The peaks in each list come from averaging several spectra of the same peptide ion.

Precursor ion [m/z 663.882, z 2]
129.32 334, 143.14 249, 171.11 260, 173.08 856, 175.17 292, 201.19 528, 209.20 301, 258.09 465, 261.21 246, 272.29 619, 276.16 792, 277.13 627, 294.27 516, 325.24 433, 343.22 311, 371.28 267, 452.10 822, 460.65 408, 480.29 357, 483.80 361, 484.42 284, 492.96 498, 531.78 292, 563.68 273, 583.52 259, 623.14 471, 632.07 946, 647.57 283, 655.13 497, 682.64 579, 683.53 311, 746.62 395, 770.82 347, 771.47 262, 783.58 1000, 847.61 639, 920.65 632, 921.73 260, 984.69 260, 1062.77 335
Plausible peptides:
  SIAAHTVVLLM[+15.9949]R | 0.99
PTMs: oxidation on M11
Monoisotopic mass: 1325.7489 Da
Bond coverage: 7 of 11
Assigned peaks:
mz,ion
173.08,a2
175.17,y1
201.19,b2
272.29,b3
325.24,b4-H2O
343.22,b4
480.29,b5
492.96,y8++
647.57,y5
655.13,precursor-H2O++
746.62,y6
847.61,y7
984.69,y8

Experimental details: The analysed material came from Zea mays. Note that fragmentation was by HCD. Fragment tolerance: 0.5 m/z.